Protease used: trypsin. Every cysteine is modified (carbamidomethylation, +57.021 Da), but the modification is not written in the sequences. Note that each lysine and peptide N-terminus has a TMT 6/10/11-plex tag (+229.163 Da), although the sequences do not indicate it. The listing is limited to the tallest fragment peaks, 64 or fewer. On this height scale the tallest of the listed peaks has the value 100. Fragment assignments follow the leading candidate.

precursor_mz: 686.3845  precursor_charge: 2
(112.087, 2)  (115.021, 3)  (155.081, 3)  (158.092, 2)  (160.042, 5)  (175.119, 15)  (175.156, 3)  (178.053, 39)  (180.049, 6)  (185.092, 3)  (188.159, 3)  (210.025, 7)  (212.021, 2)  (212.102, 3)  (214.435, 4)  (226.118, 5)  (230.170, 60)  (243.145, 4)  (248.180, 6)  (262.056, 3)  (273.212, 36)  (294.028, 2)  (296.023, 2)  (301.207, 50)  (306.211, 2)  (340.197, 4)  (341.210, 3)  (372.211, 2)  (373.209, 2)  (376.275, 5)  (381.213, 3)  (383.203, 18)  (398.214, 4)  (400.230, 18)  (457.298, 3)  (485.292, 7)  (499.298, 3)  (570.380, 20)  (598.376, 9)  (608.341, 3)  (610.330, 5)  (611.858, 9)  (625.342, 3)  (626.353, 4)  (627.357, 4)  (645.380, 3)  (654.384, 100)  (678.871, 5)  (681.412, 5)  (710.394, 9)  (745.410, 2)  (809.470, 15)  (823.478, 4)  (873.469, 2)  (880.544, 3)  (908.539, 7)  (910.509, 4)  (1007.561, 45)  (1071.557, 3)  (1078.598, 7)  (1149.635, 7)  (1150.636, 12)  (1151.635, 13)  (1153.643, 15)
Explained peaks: 175.12 is y1+ +R, 400.23 is y4+ +PGA, 499.30 is y5+ +V, 627.36 is y6+ +Q, 1071.56 is y10+, 301.21 is b1+ +A, 485.29 is b3+ +PS, 598.38 is b4+ +I, 745.41 is b5+ +M[Oxidation], 873.47 is b6+ +Q, 158.09 is y1-NH3+, 383.20 is y4-NH3+, 610.33 is y6-NH3+, 710.39 is y7-CH4SO+, 823.48 is y8-CH4SO+, 910.51 is y9-CH4SO+, 1007.56 is y10-CH4SO+, 681.41 is b5-CH4SO+, 809.47 is b6-CH4SO+, 908.54 is b7-CH4SO+, 273.21 is a1+, 457.30 is a3+, 570.38 is a4+, 654.38 is parent-CH4SO++, 226.12 is int(PGA), 112.09 is imm. R-NH3, 230.17 is cleaved tag
Interpretation: APSIM[Oxidation]QVPGAR (prob. 99%)
Modifications: oxidation on M5; Molecular formula: C56[13C]4H103N16[15N]O17S; Residues whose order the peaks leave open: P2-S3, P8-A10